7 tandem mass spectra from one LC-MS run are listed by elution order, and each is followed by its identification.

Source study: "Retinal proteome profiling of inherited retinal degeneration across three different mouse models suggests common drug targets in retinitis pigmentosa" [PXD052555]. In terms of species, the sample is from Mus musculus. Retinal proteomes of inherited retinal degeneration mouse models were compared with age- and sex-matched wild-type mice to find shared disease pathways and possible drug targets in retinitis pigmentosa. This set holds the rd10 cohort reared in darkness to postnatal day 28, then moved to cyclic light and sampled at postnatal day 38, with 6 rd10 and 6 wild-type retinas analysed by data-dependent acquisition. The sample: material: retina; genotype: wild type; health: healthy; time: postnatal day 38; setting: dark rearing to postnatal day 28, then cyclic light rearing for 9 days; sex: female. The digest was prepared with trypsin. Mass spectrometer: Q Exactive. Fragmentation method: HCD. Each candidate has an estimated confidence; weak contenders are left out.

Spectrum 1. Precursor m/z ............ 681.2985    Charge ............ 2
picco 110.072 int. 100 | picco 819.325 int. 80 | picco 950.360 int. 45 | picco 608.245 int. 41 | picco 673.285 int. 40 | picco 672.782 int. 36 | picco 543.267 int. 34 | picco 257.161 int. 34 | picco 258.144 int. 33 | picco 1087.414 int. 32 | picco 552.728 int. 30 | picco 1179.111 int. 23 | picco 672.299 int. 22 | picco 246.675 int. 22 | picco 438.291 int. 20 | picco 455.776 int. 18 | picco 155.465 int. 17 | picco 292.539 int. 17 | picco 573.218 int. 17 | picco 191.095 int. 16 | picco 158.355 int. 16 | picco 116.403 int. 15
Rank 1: RQC(+57.02)MQDMHQK
Est. probability: 0.90
Other possibilities: none
Peak labels: 543.267 y(4) | 819.325 b(6) | 950.360 b(7) | 1087.414 b(8) | 608.245 b(9)(2+) | 257.161 y(2)-18 | 258.144 y(2)-17 | 672.299 precursor-18(2+) | 672.782 precursor-17(2+) | 110.072 imm(H) | 673.285 precursor-17(2+) M+1

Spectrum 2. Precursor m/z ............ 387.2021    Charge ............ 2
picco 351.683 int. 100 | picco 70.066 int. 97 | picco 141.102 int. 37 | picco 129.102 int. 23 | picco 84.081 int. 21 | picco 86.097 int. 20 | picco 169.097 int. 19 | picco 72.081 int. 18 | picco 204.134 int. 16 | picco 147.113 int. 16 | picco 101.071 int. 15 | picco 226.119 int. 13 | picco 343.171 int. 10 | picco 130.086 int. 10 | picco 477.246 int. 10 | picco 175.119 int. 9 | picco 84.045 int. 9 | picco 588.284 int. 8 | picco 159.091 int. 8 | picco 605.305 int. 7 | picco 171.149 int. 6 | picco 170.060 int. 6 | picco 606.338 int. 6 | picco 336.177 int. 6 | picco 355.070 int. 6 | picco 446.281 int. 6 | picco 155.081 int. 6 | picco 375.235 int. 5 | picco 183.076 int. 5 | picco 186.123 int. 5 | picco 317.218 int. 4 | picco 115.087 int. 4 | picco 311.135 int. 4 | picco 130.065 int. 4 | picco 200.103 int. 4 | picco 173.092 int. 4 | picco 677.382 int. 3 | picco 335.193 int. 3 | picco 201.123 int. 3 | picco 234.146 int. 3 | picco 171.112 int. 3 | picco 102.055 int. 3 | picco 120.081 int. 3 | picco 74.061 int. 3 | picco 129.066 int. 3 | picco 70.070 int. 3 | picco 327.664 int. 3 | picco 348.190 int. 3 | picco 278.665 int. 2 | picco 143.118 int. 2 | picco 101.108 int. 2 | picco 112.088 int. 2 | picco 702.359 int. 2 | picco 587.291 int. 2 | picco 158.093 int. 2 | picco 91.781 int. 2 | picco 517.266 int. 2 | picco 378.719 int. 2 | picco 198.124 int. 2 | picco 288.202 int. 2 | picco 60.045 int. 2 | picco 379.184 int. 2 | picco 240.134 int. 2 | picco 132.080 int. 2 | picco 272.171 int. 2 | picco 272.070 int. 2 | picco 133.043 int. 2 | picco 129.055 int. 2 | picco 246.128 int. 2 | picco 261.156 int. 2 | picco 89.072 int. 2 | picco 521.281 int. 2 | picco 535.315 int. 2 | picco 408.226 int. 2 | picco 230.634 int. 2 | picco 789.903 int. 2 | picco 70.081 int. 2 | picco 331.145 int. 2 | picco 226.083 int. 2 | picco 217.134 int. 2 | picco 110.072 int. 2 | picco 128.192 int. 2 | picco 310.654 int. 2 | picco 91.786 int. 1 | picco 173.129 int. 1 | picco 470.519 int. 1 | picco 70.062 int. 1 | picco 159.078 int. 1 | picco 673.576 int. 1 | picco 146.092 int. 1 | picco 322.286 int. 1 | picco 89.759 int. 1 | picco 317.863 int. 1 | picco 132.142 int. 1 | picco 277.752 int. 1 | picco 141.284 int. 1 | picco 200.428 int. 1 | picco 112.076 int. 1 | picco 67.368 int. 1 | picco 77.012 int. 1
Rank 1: APQC(+57.02)LGK
Est. probability: 0.99
Other possibilities: none
Peak labels: 147.113 y(1) | 204.134 y(2) | 317.218 y(3) | 477.246 y(4) | 605.305 y(5) | 702.359 y(6) | 351.683 y(6)(2+) | 169.097 b(2) | 129.102 y(1)-18 | 130.086 y(1)-17 | 186.123 y(2)-18 | 588.284 y(5)-17 | 343.171 y(6)-17(2+) | 141.102 a(2) | 143.118 int. LG-28 | 171.112 int. LG | 198.124 int. PQ-28 | 226.119 int. PQ | 331.145 int. C(+57.02)LG | 70.066 imm(P) | 84.045 imm(Q-17) | 84.081 imm(K-17) | 86.097 imm(L/I) | 101.071 imm(Q) | 101.108 imm(K) | 133.043 imm(C(cam))

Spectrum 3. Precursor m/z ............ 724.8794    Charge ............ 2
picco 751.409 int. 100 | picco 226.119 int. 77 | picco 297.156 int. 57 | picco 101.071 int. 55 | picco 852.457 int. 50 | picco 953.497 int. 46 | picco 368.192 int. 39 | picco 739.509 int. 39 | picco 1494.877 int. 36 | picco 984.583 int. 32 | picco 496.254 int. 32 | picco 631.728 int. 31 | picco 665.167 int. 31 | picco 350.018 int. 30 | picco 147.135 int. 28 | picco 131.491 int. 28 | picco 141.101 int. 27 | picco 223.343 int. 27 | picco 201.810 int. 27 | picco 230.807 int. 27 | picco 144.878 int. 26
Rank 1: APQAQTTPGPGPAGAK
Est. probability: 0.90
Other possibilities: none
Peak labels: 751.409 y(9) | 852.457 y(10) | 953.497 y(11) | 297.156 b(3) | 368.192 b(4) | 496.254 b(5) | 141.101 a(2) | 226.119 int. PQ | 101.071 imm(Q)

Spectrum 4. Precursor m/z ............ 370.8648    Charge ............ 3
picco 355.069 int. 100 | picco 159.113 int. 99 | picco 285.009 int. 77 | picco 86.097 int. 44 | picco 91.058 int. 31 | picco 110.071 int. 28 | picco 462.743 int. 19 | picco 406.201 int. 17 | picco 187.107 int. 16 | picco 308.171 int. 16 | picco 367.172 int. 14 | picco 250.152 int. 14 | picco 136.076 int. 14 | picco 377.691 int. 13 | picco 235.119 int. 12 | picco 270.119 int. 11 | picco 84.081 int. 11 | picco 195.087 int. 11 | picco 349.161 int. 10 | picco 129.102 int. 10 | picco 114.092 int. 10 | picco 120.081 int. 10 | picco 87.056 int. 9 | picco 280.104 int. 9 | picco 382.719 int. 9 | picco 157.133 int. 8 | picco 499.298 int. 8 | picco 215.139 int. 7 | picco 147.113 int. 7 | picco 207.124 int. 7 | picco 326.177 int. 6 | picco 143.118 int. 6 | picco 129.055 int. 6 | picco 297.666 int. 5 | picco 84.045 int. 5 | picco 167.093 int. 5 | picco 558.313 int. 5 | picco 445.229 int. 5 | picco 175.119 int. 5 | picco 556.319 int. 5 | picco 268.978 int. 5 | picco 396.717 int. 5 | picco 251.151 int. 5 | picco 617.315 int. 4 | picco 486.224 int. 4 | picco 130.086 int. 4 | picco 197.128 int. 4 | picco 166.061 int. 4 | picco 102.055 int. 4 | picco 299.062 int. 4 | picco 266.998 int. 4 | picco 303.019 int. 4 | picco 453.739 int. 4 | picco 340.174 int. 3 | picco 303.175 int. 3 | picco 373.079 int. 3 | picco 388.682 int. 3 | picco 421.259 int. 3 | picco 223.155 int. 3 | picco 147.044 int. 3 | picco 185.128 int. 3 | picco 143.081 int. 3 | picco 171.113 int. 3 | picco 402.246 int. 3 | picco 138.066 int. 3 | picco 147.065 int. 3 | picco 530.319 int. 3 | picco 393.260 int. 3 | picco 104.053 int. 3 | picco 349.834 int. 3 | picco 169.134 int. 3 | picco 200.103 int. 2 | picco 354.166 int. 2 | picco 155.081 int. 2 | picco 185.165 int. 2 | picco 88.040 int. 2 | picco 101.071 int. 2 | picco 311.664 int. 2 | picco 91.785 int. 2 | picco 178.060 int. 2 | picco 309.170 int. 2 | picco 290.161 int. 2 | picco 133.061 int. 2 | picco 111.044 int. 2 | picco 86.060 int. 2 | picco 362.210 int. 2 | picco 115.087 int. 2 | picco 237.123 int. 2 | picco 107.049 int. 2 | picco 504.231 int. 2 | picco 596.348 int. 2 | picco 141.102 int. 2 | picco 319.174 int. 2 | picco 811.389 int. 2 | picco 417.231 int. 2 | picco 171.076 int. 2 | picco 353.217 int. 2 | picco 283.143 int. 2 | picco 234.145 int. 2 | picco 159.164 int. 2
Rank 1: SVIGHLHPHGG
Est. probability: 0.99
Other possibilities: none
Peak labels: 133.061 y(2) | 270.119 y(3) | 367.172 y(4) | 504.231 y(5) | 617.315 y(6) | 377.691 y(7)(2+) | 811.389 y(8) | 406.201 y(8)(2+) | 462.743 y(9)(2+) | 187.107 b(2) | 349.161 y(4)-18 | 159.113 a(2) | 308.171 int. IGH | 421.259 int. IGHL | 445.229 int. GHLH | 86.097 imm(L/I) | 110.071 imm(H)

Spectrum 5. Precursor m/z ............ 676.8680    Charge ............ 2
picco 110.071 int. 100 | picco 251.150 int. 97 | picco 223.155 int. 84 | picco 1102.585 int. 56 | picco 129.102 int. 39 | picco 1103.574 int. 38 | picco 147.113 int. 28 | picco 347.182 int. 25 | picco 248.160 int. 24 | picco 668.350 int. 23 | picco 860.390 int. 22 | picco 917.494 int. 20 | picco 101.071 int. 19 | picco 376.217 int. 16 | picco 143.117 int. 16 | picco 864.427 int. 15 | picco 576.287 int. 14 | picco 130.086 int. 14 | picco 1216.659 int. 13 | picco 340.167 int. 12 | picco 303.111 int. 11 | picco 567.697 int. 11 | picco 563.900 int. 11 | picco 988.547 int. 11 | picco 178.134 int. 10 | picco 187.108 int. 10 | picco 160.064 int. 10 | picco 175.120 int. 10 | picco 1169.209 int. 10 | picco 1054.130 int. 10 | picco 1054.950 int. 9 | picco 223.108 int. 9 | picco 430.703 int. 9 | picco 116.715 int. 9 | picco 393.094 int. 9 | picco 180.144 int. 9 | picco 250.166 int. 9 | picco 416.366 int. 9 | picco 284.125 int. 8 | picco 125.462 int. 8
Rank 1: HLNATVNNLQTK
Est. probability: 0.99
Other possibilities: none
Peak labels: 147.113 y(1) | 248.160 y(2) | 376.217 y(3) | 917.494 y(8) | 988.547 y(9) | 1102.585 y(10) | 251.150 b(2) | 864.427 b(8) | 129.102 y(1)-18 | 130.086 y(1)-17 | 347.182 b(3)-18 | 223.155 a(2) | 668.350 precursor-17(2+) | 101.071 imm(Q) | 110.071 imm(H)

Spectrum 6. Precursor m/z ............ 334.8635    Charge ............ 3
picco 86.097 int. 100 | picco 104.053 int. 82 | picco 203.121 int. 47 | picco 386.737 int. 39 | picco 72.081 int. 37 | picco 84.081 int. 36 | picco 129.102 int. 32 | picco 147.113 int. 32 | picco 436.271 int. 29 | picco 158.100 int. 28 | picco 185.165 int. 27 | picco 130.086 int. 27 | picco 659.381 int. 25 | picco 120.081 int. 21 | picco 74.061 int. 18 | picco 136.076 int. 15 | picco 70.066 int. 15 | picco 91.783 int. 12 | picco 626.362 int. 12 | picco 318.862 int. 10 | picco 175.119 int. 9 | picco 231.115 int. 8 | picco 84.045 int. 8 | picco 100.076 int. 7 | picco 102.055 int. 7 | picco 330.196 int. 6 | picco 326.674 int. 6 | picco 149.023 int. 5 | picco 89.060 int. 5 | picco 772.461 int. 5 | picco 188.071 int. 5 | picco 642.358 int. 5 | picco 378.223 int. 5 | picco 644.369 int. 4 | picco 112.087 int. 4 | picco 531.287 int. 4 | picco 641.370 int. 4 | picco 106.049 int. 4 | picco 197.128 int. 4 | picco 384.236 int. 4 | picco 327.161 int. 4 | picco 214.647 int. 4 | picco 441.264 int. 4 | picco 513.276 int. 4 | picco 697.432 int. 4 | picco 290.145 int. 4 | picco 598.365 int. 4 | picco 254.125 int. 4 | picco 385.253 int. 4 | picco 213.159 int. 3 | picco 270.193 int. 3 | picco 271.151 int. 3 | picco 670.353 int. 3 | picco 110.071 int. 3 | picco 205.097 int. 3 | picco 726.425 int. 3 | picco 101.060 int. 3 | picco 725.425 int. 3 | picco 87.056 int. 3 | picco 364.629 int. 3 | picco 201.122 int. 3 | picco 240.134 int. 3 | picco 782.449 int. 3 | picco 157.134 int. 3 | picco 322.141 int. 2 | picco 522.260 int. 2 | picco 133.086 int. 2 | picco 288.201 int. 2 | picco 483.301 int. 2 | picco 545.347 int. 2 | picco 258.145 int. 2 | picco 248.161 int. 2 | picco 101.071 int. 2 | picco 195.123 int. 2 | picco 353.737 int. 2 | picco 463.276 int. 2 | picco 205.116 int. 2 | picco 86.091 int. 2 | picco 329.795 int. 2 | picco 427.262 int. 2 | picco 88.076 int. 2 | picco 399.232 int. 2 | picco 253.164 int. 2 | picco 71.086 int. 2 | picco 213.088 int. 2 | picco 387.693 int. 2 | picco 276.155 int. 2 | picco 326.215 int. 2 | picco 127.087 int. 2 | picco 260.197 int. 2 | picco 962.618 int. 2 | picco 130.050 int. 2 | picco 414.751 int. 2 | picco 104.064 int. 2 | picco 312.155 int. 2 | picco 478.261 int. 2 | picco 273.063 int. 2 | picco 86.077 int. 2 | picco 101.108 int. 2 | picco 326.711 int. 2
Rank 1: MVINRLEK
Est. probability: 0.99
Other possibilities: none
Peak labels: 147.113 y(1) | 74.061 y(1)(2+) | 276.155 y(2) | 195.123 y(3)(2+) | 659.381 y(5) | 330.196 y(5)(2+) | 772.461 y(6) | 386.737 y(6)(2+) | 436.271 y(7)(2+) | 231.115 b(2) | 129.102 y(1)-18 | 130.086 y(1)-17 | 258.145 y(2)-18 | 641.370 y(5)-18 | 642.358 y(5)-17 | 378.223 y(6)-17(2+) | 427.262 y(7)-18(2+) | 203.121 a(2) | 185.165 int. VI-28 | 213.159 int. VI | 270.193 int. RL | 271.151 int. NR | 384.236 int. INR | 399.232 int. RLE | 483.301 int. VINR | 513.276 int. NRLE | 72.081 imm(V) | 84.045 imm(E-18) | 84.081 imm(K-17) | 86.097 imm(L/I) | 87.056 imm(N) | 101.108 imm(K) | 102.055 imm(E) | 104.053 imm(M) | 112.087 imm(R-17)

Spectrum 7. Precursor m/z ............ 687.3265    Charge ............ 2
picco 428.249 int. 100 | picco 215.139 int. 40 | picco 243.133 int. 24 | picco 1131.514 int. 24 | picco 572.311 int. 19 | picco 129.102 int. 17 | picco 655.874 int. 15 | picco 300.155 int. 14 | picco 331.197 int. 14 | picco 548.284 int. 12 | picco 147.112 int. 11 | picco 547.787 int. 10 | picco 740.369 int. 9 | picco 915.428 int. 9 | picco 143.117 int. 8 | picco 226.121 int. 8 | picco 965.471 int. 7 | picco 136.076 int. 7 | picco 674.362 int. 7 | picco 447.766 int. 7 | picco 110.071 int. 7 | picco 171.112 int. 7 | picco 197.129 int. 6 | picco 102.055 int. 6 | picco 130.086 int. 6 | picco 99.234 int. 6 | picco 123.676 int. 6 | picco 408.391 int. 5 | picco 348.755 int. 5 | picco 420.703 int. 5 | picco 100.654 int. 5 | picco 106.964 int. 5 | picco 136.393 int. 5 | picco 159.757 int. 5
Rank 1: LESEDGDSIPPSK
Est. probability: 0.90
Other possibilities: none
Peak labels: 147.112 y(1) | 331.197 y(3) | 428.249 y(4) | 1131.514 y(11) | 243.133 b(2) | 129.102 y(1)-18 | 130.086 y(1)-17 | 215.139 a(2) | 102.055 imm(E)